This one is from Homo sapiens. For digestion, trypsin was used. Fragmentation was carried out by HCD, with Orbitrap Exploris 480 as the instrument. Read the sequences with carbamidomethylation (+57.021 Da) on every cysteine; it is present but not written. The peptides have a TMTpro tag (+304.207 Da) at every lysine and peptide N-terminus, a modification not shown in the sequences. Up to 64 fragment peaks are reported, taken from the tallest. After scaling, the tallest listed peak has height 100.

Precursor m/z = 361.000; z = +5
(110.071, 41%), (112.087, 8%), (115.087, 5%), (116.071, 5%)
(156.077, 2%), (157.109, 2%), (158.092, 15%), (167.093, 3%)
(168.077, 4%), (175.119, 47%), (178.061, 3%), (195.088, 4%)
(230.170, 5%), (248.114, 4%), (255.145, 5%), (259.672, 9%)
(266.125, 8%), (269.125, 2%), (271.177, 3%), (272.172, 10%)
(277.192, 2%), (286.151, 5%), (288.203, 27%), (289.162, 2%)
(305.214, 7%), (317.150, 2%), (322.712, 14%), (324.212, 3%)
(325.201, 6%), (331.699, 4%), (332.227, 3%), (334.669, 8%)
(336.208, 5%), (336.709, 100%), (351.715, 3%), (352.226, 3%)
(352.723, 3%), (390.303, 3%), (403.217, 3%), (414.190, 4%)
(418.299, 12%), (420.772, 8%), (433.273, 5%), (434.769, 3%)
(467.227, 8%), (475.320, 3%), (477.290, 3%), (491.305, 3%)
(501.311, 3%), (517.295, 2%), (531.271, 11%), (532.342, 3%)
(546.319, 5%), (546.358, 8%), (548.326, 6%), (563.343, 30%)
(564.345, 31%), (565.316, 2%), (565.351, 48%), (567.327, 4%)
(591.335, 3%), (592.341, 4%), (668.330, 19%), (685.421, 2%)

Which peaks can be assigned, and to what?
336.71 = b4 2+, 175.12 = y1, 110.07 = immonium H, 668.33 = y5, 158.09 = y1-NH3, 531.27 = y4, 272.17 = y2, 259.67 = b2 2+, 266.13 = internal-HQ, 112.09 = immonium R-NH3, 334.67 = y5 2+, 467.23 = y8 2+, 305.21 = cleaved tag, 255.15 = y2-NH3, 195.09 = internal-GH, 567.33 = b9 2+, 403.22 = y3, 434.77 = b6 2+, 501.31 = b2-NH3, 167.09 = internal-GH-CO, 157.11 = y1-H2O

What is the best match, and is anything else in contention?
GRPGPVAGHHQMPR
Confidence: secure

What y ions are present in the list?
y1, y2, y3, y4, y5 and y8.

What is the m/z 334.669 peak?
m/z 334.669 is assigned as y5 2+, that is, the last 5 residues (HQMPR), charge 2+.

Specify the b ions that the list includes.
b2, b4, b6 and b9.

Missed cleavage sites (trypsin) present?
No missed sites.